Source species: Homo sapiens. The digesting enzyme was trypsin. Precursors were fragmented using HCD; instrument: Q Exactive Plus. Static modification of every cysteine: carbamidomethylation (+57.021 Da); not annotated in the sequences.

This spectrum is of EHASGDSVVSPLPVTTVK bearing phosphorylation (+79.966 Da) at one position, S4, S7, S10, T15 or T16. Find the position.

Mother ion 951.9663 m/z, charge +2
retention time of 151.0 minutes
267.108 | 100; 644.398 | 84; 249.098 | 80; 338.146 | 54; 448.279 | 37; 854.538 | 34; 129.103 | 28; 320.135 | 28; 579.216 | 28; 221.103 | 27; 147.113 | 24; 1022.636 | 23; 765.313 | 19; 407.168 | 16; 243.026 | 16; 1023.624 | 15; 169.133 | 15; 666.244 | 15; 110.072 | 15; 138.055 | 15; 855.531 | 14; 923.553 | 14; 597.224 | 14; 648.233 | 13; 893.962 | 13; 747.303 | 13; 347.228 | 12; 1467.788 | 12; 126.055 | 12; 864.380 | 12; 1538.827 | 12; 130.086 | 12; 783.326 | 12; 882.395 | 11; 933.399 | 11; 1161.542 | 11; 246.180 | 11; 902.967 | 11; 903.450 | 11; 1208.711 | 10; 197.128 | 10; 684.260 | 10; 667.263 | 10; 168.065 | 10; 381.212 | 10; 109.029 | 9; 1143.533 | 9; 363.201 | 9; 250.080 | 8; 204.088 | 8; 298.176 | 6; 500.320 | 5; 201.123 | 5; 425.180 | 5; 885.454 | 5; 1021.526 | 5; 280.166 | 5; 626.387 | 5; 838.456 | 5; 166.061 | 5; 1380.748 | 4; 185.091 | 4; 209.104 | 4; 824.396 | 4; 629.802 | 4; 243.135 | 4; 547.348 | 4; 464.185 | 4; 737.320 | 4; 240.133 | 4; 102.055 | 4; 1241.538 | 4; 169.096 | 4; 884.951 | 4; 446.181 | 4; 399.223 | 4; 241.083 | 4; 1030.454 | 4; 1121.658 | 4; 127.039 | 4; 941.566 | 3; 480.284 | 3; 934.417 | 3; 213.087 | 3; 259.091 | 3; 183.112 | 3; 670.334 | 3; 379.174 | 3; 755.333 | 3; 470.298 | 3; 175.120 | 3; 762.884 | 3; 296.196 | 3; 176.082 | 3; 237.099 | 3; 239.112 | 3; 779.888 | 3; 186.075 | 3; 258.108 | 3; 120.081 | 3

The assignment to S10 agrees with b7 at 684.260, b8 at 783.326 and b9 at 882.395, while the assignment to S7 does not. For y4 at 448.279, y6 at 644.398 and y8 at 854.538, S10 gives a match and placement on T15 gives none. The signal assigned to b6 at 597.224, b8 at 783.326 and b9 at 882.395 is compatible with S10 and not with S4. site: S10 | peptide: EHASGDSVVS[+79.9663]PLPVTTVK.

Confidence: secure, 99%
Peak annotations: 102.055 (a1), 110.072 (Imm-H), 129.103 (y1-H2O), 130.086 (y1-NH3), 147.113 (y1), 169.133 (internal PV-CO), 183.112 (internal VT-H2O), 197.128 (internal PV), 201.123 (internal VT), 209.104 (internal HA), 239.112 (a2), 246.180 (y2), 249.098 (b2-H2O), 267.108 (b2), 280.166 (internal PVT-H2O), 298.176 (internal PVT), 320.135 (b3-H2O), 338.146 (b3), 347.228 (y3), 399.223 (internal PVTT), 407.168 (b4-H2O), 425.180 (b4), 448.279 (y4), 464.185 (b5-H2O), 547.348 (y5), 579.216 (b6-H2O), 597.224 (b6), 626.387 (y6-H2O), 629.802 (b13-H3PO4^2), 644.398 (y6), 666.244 (b7-H2O), 684.260 (b7), 755.333 (a8), 765.313 (b8-H2O), 783.326 (b8), 838.456 (y17-H3PO4^2), 854.538 (y8), 864.380 (b9-H2O), 882.395 (b9), 902.967 (parent-H3PO4^2), 923.553 (y9-H3PO4), 1021.526 (y9), 1022.636 (y10-H3PO4), 1161.542 (b12-H3PO4), 1208.711 (y12-H3PO4), 1467.788 (y15-H3PO4), 1538.827 (y16-H3PO4)